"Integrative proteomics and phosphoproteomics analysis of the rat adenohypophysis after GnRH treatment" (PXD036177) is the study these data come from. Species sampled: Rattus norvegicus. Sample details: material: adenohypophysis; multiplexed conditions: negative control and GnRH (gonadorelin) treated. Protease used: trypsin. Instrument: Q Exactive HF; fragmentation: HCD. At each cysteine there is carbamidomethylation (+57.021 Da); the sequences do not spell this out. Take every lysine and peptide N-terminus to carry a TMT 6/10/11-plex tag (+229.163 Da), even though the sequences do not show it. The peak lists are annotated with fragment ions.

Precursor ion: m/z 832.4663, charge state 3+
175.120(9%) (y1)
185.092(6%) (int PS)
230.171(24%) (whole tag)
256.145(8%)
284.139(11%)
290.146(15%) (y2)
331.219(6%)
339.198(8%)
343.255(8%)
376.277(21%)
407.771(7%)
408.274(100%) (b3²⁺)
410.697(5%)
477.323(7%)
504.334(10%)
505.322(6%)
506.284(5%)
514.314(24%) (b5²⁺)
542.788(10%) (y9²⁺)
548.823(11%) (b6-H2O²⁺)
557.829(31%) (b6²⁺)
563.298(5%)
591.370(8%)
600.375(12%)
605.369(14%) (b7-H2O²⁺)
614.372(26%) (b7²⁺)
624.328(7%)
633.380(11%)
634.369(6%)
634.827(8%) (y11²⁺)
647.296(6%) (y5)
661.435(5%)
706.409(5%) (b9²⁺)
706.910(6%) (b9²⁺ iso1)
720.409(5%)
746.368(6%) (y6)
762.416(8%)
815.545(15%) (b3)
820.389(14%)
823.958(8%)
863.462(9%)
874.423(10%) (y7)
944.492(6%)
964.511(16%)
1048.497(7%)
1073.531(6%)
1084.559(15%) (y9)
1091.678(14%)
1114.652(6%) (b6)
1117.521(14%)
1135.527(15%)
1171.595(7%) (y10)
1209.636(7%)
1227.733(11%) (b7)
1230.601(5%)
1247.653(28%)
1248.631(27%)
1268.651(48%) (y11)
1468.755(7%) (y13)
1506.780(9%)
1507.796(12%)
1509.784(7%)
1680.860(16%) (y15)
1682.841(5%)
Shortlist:
1. KLDPDSIPSPIQVIEN[Deamidated]DR - 0.95
Calculated monoisotopic mass: 2494.3685 Da
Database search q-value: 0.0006
Measured neutral mass: 2494.377 Da
Order taken from the database: K1-D3, P4-D5, P10-I11, I14-N16